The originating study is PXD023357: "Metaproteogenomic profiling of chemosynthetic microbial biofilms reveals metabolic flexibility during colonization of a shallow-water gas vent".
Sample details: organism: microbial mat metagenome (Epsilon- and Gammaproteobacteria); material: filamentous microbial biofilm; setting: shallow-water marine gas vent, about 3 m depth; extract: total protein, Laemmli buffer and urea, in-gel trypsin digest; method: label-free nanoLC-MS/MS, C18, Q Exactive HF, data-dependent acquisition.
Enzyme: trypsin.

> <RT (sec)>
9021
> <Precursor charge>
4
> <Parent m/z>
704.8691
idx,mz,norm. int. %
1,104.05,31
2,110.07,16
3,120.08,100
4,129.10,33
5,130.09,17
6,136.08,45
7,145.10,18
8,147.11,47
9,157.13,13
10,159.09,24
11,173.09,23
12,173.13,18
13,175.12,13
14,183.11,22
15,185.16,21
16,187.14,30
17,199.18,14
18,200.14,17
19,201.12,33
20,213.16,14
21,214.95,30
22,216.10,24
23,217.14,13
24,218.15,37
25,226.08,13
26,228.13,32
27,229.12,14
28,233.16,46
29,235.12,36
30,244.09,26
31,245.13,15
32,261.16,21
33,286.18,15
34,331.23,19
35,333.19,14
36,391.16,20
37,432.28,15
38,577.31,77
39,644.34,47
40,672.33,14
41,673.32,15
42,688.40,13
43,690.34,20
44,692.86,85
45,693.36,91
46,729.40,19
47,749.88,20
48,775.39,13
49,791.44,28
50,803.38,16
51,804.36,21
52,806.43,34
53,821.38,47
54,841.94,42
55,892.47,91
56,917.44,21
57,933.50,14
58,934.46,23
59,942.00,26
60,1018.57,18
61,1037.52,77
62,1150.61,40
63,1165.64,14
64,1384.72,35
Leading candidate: FLNDSLMLVTALNPHIGYENAATIAK
Chance of being right: 99%
Molecular formula: C127H202N32O38S; Calculated monoisotopic mass: 2815.4579 Da; Mass error: -3.7 ppm; Explained intensity: 80%; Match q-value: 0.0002; Precursor neutral mass: 2815.447 Da; Order not shown by the fragments: F1-L2, N3-L6, G17-E19, N20-A22
Explained peaks:
y1 147.11
y2 218.15
y3 331.23
y4 432.28
y7 688.40
y10 1037.52
y11 1150.61
y12++ 644.34
y13 1384.72
y13++ 692.86
y14++ 749.88
y15++ 806.43
y16++ 841.94
y17++ 892.47
y18++ 942.00
b2 261.16
b6 690.34
b7 821.38
b8 934.46
y1-H2O 129.10
y1-NH3 130.09
y2-H2O 200.14
y2-NH3 201.12
y18-NH3++ 933.50
b6-H2O 672.33
b6-NH3 673.32
b7-H2O 803.38
b7-NH3 804.36
b8-NH3 917.44
a2 233.16
internal TA-CO 145.10
internal TA 173.09
internal LV-CO 185.16
internal LV 213.16
internal EN-CO 216.10
internal LM-CO 217.14
internal EN-H2O 226.08
internal LN 228.13
internal PH 235.12
internal EN 244.09
internal LM 245.13
internal TAL 286.18
immonium M 104.05
immonium H 110.07
immonium F 120.08
immonium Y 136.08
y13++ isotope 693.36